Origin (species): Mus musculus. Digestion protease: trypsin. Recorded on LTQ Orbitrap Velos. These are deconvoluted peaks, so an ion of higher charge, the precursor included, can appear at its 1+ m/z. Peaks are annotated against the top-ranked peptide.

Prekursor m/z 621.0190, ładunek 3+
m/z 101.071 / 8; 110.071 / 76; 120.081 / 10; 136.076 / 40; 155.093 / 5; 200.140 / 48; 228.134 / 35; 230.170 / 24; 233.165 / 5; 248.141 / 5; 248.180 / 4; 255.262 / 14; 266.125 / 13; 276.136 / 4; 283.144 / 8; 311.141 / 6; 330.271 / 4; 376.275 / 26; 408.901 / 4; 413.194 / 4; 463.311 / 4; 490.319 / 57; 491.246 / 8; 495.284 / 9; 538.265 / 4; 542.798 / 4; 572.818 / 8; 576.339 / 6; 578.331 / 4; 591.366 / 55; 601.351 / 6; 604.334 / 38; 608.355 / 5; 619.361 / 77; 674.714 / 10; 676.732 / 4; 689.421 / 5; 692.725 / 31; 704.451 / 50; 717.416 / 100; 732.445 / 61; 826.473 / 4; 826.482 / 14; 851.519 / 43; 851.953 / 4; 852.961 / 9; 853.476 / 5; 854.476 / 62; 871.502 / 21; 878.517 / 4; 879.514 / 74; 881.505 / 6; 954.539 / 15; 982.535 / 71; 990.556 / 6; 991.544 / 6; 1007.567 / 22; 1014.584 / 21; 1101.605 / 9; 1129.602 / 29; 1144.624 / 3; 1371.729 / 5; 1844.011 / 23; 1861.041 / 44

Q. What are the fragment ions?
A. 717.42: b4, 619.36: y3, 110.07: immonium H, 879.51: y5, 982.54: b6, 854.48: b5, 732.45: y4, 490.32: y2, 1861.04: prec, 604.33: b3, 1129.60: b7, 376.28: y1, 230.17: whole tag, 1007.57: y6, 954.54: a6, 826.48: a5, 266.13: internal HQ, 120.08: immonium F, 1101.61: a7, 495.28: y6-H2O(2+), 491.25: b2, 101.07: immonium Q, 572.82: y7(2+), 601.35: y3-H2O, 576.34: a3, 689.42: a4, 248.14: internal QF-CO, 1371.73: b9, 276.14: internal QF, 413.19: internal HQF, 1144.62: y7

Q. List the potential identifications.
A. [+229.1629]-SC[+71.0371]LLHQFIENK[+229.1629]
Posterior probability: 99%
Not ruled out: nothing close

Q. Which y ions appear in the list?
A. y1, y2, y3, y4, y5, y6 and y7.

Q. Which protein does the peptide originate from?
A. Ras-related protein Rab-4B (Rab4b, Q91ZR1), residues 22 to 32.